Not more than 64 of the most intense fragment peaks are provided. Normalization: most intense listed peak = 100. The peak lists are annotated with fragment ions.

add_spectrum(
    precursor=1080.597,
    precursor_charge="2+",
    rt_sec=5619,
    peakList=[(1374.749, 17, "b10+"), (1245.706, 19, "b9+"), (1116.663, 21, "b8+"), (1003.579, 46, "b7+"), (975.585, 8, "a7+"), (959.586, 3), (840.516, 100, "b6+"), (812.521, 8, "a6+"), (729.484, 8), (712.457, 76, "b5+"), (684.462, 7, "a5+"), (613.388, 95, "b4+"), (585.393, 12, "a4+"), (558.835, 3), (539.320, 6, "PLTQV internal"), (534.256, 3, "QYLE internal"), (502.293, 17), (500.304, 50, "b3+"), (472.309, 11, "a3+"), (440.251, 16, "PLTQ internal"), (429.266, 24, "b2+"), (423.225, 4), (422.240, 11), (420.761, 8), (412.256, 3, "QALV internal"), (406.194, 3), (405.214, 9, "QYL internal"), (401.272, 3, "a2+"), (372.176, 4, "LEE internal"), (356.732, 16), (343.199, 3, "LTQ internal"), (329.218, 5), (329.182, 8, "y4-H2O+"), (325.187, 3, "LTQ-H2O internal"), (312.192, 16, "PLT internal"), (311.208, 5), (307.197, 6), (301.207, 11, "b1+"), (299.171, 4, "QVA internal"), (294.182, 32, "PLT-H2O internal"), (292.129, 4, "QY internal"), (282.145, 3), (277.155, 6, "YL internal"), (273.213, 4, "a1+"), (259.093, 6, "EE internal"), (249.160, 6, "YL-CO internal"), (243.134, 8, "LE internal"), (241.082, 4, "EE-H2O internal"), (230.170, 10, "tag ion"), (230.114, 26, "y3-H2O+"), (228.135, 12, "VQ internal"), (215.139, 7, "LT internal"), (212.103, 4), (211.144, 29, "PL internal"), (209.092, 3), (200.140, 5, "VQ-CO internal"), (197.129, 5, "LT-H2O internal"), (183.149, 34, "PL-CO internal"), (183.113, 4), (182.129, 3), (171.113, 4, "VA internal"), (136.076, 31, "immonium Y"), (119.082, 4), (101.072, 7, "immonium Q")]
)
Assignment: (+229.16)-AQALVQYLEEPLTQVAAS
Confidence in the match: 99%
Other possibilities: nothing close
Formula: C94[13C]4H159N22[15N]O31
Calculated monoisotopic mass: 2159.1677 Da
Explained intensity: 88%
Bonds covered: 10 of 17
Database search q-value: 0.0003
From protein: Ragulator complex protein LAMTOR2 (Lamtor2, Q9JHS3)
Species: Mus musculus
Measured neutral mass: 2159.179 Da

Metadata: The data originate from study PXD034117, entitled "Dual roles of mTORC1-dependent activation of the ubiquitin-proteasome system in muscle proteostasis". Derived from Mus musculus. Conditions of this sample: material: skeletal muscle. Proteolytic enzyme: trypsin. Note that the instrument was Q Exactive HF.